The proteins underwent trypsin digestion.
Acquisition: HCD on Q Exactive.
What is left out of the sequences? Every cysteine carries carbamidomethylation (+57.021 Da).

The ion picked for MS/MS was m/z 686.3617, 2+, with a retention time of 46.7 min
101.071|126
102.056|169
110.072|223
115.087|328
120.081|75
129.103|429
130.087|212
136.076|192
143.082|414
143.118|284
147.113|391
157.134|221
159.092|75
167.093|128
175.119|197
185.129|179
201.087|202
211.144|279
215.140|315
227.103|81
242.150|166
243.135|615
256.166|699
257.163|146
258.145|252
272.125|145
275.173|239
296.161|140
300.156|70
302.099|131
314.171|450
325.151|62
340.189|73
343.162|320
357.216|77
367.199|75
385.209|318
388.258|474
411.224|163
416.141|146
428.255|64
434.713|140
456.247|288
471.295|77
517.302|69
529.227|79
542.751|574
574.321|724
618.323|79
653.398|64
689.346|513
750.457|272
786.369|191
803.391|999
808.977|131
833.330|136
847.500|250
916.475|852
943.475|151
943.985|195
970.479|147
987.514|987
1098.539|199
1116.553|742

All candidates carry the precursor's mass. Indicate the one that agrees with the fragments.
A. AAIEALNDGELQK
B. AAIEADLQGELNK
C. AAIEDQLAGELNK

The answer is AAIEALNDGELQK, option A. b and y ions with a match: 14 for A, 8 for B and 6 for C.

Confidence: secure
Fragment matches:
101.07,immonium Q
102.06,immonium E
115.09,a2
129.10,y1-H2O
130.09,y1-NH3
143.08,b2
147.11,y1
157.13,internal-AI-CO
185.13,internal-AI
201.09,internal-EA
215.14,internal-IE-CO
242.15,internal-LQ
243.14,internal-IE
256.17,b3
257.16,y2-H2O
258.15,y2-NH3
275.17,y2
296.16,internal-AIE-H2O
300.16,internal-GEL
302.10,internal-DGE
314.17,internal-AIE
343.16,internal-LND
357.22,a4
367.20,b4-H2O
385.21,b4
388.26,y3
416.14,internal-NDGE
428.26,a5
456.25,b5
517.30,y4
574.32,y5
689.35,y6
786.37,y7-NH3
803.39,y7
916.48,y8
970.48,y9-NH3
987.51,y9
1098.54,y10-H2O
1116.55,y10